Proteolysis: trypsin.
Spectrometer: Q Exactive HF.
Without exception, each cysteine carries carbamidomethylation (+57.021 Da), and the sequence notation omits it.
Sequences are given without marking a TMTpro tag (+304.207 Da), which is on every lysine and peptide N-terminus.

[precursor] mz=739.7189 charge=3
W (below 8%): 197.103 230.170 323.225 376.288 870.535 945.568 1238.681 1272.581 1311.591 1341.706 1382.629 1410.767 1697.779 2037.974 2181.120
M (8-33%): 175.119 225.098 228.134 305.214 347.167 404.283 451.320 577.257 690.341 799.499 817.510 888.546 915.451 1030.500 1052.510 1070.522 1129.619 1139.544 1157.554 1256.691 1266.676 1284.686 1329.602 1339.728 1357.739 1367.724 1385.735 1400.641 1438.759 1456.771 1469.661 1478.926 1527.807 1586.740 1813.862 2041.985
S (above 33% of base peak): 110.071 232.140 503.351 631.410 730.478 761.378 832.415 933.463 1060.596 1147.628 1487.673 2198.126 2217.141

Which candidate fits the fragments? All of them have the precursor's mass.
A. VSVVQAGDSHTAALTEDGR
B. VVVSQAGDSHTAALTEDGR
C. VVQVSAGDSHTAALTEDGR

Option C, VVQVSAGDSHTAALTEDGR.

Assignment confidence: firm
Matched peaks: immonium H 110.071, y1 175.119, internal SH-CO 197.103, internal SH 225.098, internal VQ 228.134, y2 232.140, tag ion 305.214, y3 347.167, a1 376.288, b1 404.283, b2 503.351, y5 577.257, b3 631.410, y6 690.341, b4 730.478, y7 761.378, b5-H2O 799.499, b5 817.510, y8 832.415, b6-H2O 870.535, b6 888.546, y9-H2O 915.451, y9 933.463, b7 945.568, y10-H2O 1052.510, b8 1060.596, y10 1070.522, b9-H2O 1129.619, y11-H2O 1139.544, b9 1147.628, y11 1157.554, a10 1256.691, b10-H2O 1266.676, y12 1272.581, b10 1284.686, y13-H2O 1311.591, y13 1329.602, a11 1357.739, b11-H2O 1367.724, y14-H2O 1382.629, b11 1385.735, y14 1400.641, b12-H2O 1438.759, b12 1456.771, y15-H2O 1469.661, y15 1487.673, b13 1527.807, y16 1586.740, y17-NH3 1697.779, y18 1813.862, parent 2217.141